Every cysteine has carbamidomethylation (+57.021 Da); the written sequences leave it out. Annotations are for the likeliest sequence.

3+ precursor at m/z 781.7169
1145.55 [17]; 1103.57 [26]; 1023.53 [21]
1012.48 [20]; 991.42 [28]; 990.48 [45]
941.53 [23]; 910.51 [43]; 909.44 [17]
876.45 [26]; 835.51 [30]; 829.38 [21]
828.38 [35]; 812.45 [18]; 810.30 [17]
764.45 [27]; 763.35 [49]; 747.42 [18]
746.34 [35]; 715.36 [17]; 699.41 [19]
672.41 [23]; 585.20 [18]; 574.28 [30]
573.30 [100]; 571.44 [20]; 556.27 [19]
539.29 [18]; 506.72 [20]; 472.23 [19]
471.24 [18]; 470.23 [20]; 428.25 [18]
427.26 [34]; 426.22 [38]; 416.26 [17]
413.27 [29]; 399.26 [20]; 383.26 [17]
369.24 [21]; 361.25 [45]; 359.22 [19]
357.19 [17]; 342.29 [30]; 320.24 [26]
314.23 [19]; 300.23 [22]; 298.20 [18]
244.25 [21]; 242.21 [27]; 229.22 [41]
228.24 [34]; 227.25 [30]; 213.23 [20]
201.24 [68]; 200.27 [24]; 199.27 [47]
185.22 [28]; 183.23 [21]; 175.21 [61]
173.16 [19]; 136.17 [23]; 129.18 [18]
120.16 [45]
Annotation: {"175.21": "y1", "199.27": "a2", "227.25": "b2", "314.23": "a3", "342.29": "b3", "361.25": "y3", "470.23": "b4", "506.72": "b10++", "556.27": "y5-NH3", "571.44": "b11++", "573.30": "y5", "574.28": "y5 isotope", "746.34": "y6-NH3", "747.42": "y6-NH3 isotope", "763.35": "y6", "764.45": "y6 isotope", "828.38": "b8", "829.38": "b8 isotope", "876.45": "y7", "909.44": "y16++", "941.53": "b9", "990.48": "y8", "991.42": "y8 isotope", "1012.48": "b10", "1103.57": "y9"}
Candidate: LIDQGDDAIAEVLNLW[+3.9949]PDADR
Reliability: 90%
Elemental formula: C101H159N27O37
Intensity explained: 46%
Bond coverage: 15 of 20
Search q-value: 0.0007
Taxon: Escherichia coli
Stretches of unproven order: D6-A8, P17-D18, A19-D20

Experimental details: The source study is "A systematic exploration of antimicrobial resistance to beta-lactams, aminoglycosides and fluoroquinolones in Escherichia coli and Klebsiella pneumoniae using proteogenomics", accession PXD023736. In terms of species, the sample is from Escherichia coli. The proteins had been digested by trypsin. Run on Orbitrap Fusion Lumos, fragmented with HCD. Fragment masses are of low resolution, good to about 0.5 m/z.